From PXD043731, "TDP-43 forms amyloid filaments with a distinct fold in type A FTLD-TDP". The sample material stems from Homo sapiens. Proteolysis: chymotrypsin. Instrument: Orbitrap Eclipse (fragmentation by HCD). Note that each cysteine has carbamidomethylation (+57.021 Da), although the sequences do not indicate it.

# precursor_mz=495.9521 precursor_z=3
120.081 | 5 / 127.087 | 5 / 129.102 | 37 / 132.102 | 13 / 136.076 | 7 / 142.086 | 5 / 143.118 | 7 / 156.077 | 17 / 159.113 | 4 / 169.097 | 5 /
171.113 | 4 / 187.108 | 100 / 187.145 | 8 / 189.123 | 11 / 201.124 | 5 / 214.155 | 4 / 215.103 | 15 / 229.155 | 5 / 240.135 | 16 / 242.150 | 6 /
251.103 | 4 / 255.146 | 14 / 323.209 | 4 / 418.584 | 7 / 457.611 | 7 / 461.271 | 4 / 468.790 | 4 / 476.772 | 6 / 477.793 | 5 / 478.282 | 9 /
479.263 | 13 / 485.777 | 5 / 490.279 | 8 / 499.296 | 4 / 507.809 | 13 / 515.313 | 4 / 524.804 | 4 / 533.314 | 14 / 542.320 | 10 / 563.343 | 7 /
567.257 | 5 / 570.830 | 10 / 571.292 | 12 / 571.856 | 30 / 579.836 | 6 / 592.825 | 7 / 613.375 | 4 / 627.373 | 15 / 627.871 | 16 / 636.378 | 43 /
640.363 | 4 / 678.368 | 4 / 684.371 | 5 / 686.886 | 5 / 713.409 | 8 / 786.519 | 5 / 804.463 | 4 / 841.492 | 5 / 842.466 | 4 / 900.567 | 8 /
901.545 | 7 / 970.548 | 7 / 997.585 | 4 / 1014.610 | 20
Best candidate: DVEKNNSRIKLGL
Match confidence: uncertain
Other possibilities: DVEKNNSRIKLGI, uncertain
Fragment ions, assuming the first: 187.108 a2, 636.378 y11(2+), 571.856 y10(2+), 1014.610 y9, 627.871 y11-H2O(2+) 13C, 215.103 b2, 627.373 y11-H2O(2+), 507.809 y9(2+), 132.102 y1, 189.123 y2, 490.279 parent-NH3(3+), 900.567 y8, 457.611 y12(3+), 592.825 b10(2+), 563.343 y10-NH3(2+), 786.519 y7, 171.113 y2-H2O, 640.363 b11-H2O(2+), 997.585 y9-NH3, 499.296 y9-NH3(2+)